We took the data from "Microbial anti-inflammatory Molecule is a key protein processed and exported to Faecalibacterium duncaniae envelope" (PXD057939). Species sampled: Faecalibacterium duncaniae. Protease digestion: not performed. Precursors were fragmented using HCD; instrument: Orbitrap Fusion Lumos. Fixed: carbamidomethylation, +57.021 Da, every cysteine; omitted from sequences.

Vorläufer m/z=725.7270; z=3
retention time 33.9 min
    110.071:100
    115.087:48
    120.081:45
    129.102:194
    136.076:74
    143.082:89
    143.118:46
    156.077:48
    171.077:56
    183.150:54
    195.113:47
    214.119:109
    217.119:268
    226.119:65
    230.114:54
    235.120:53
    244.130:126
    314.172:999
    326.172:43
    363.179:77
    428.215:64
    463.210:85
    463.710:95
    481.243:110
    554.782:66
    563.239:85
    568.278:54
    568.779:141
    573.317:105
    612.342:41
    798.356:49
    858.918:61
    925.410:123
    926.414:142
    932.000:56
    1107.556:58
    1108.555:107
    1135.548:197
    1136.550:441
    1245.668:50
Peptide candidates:
* AAAVYNLGVAPTKNTVKETEV | about even
Measured neutral mass: 2174.159 Da
Interpreted peaks: y11 1245.668, y17 2+ 932.000, b2 +AA 143.082, b3 +A 214.119, a2 115.087, imm. Y 136.076